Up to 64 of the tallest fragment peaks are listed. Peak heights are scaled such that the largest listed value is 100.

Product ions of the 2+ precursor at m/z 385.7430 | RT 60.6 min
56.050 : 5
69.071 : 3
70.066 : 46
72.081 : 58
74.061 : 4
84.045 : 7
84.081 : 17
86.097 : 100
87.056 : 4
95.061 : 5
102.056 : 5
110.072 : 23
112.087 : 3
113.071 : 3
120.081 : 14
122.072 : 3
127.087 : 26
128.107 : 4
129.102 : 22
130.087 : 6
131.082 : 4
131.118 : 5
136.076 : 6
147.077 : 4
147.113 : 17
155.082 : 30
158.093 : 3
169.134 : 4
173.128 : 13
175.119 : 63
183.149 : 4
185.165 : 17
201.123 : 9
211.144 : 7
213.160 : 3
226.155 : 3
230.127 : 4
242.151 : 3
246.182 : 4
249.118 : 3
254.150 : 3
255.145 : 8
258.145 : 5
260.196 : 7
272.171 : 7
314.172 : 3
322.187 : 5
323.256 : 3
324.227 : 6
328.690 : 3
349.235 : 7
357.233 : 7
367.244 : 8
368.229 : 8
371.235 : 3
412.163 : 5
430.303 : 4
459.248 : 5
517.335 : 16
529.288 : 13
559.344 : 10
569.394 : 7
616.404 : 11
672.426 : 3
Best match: GPVSGILK
P(correct): 0.99
Mods: none
Formula: C35H63N9O10
Calculated mass: 769.4698 Da
Backbone bonds with an ion: 6 of 7
Measured neutral mass: 769.471 Da
Stretches of unproven order: G5-I6
Peak annotations: 70.066 imm(P) | 72.081 imm(V) | 84.081 imm(K-NH3) | 86.097 imm(L/I) | 127.087 a2 | 129.102 y1-H2O | 130.087 y1-NH3 | 147.113 y1 | 155.082 b2 | 226.155 a3 | 254.150 b3 | 258.145 int SGI | 260.196 y2 | 357.233 y7++ | 430.303 y4 | 517.335 y5 | 616.404 y6

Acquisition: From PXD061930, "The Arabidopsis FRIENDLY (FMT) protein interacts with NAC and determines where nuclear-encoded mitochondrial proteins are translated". The sample analysed here came from Arabidopsis thaliana. Sample conditions: material: seedlings; time: 8 days growth, 6 h biotin labelling; medium: liquid medium; extract: streptavidin-purified biotinylated proteins, on-bead trypsin digest. The protein sample was treated with trypsin for digestion. Measured on Q Exactive Plus.